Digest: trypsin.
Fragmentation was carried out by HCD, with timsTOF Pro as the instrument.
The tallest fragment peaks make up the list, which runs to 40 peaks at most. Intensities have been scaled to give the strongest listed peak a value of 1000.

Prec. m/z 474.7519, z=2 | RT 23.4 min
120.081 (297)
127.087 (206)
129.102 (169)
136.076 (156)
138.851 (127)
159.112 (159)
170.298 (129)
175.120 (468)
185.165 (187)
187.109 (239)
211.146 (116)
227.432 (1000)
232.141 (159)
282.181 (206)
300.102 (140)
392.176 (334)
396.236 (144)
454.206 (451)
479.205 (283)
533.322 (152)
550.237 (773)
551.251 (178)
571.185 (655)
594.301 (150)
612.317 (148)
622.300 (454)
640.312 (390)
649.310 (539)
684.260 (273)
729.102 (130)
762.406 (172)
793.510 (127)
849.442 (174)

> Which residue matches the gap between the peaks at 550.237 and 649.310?
Gap 99.073: valine (V), residue mass 99.068.

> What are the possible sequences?
VSLVASC[Carbamidomethyl]GR
Estimated probability: 99%
Alternatives: none found

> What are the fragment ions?
y5 550.24 | y6 649.31 | y1 175.12 | y3 392.18 | y4 479.21 | b2 187.11 | b3-H2O 282.18 | y8 849.44 | y7 762.41 | a2 159.11 | y2 232.14

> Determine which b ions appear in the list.
b2.